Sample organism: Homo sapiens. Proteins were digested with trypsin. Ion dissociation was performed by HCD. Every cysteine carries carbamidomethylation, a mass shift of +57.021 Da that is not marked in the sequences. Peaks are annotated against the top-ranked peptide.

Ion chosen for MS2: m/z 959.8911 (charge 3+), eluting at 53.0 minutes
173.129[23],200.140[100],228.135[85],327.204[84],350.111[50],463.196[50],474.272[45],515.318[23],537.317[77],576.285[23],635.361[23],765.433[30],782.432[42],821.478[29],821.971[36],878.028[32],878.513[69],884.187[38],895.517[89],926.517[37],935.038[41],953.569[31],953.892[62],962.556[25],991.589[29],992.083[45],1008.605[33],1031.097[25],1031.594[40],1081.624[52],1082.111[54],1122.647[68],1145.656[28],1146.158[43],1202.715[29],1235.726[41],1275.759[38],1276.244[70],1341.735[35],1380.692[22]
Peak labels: 635.36: y5, 782.43: y6, 895.52: y7, 1008.61: y8, 1122.65: y9, 1235.73: y10, 962.56: y17(2+), 1031.10: y18(2+), 1081.62: y19(2+), 1145.66: y20(2+), 228.14: b2, 327.20: b3, 474.27: b4, 953.57: b8, 821.48: b15(2+), 878.03: b16(2+), 935.04: b17(2+), 991.59: b18(2+), 926.52: b17-NH3(2+), 200.14: a2, 953.89: parent-NH3(3+), 992.08: b18(2+) isotope, 1031.59: y18(2+) isotope, 1146.16: y20(2+) isotope
Proposed peptides:
1. NIVFLKTHKTASSTLLNILFRFGQK via the M+1 peak: 90%
Formula: C134H218N36O34
Share of listed intensity explained: 63%
Bond coverage: 13 of 24
From protein: Galactosylceramide sulfotransferase (GAL3ST1, Q99999)
Residues: 77-101
Species: Homo sapiens